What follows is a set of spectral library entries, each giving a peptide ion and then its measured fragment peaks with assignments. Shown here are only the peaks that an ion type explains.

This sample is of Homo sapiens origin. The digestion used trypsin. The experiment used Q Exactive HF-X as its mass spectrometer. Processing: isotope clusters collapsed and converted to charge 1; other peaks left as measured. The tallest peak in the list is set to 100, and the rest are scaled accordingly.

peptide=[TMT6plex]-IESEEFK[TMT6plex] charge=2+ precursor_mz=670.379
120.0808 3 F immonium
230.1702 78 cleaved tag
315.2594 13 a1
343.2543 13 b1
376.2757 27 y1
472.2968 12 b2
523.3442 12 y2
559.3297 4 b3
652.3864 7 y3
688.3718 8 b4
817.4147 11 b5
868.4619 7 y5
964.4810 5 b6
997.5026 11 y6
1339.7495 100 p
Match confidence: almost certain, 99%

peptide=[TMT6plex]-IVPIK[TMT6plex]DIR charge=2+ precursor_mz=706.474
175.1190 18 y1
230.1702 100 cleaved tag
288.2032 91 y2
315.2591 18 a1
343.2539 34 b1
442.3230 21 b2
562.8766 8 b6(2+)
683.4294 11 internal-PIK[TMT6plex]D
953.5974 5 y6-NH3
970.6252 25 y6
1069.6940 16 y7
1124.7457 23 b6
Match confidence: highly likely, 95%

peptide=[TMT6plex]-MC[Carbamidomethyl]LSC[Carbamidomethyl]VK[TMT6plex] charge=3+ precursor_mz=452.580
133.0432 20 C(cam) immonium
230.1704 38 cleaved tag
361.2103 17 b1
376.2761 100 y1
475.3450 33 y2
493.2471 7 a2
521.2416 40 b2
606.3317 7 a3
634.3257 11 b3
635.3749 11 y3
703.3488 9 b4-H2O
722.4091 4 y4
Match confidence: almost certain, 99%